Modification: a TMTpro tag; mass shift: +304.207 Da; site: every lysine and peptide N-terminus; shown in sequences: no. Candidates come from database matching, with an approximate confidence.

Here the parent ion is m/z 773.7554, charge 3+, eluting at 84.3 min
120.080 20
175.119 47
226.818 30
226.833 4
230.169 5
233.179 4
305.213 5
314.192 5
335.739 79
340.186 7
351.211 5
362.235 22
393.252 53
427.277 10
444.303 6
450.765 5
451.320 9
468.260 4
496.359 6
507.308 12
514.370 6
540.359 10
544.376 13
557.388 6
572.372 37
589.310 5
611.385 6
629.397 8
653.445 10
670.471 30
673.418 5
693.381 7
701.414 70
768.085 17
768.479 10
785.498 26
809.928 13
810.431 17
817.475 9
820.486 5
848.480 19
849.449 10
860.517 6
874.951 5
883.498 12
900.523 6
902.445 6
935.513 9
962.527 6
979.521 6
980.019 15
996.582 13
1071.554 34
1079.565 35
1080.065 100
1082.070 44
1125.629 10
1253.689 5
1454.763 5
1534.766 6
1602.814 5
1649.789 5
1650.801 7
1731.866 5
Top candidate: GPIEFSNQELDDLIIRR (prob. 99%)
Formula: C96[13C]7H168N26[15N]2O32
Precursor mass error: -4.8 ppm
Bond coverage: 12 of 16
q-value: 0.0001
Observed mass: 2318.244 Da
Stretches of unproven order: P2-I3, N7-E9, I15-R16
Peaks accounted for: y5(2+) 335.739, b4 701.414, y6(2+) 393.252, y1 175.119, b3 572.372, y5 670.471, y6 785.498, b1 362.235, imm F 120.080, b5 848.480, y13(2+) isotope 810.431, prec-17(3+) 768.085, a3 544.376, y8-17 996.582, y13(2+) 809.928, y7-17 883.498, y8(2+) 507.308, y5-17 653.445, y3-17 427.277, y4-17 540.359, y9-17 1125.629, b6 935.513, b12 isotope 1650.801, int PIE 340.186, y7 900.523, int LIIR 496.359, y4 557.388, b11 1534.766, y3 444.303, y16(2+) 979.521, y7(2+) 450.765, b12 1649.789, y12-17 1454.763, y10-17 1253.689, a4 673.418, cleaved tag 305.213, a5 820.486, y2-17 314.192

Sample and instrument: Cleaved with trypsin. Recorded on Orbitrap Fusion Lumos.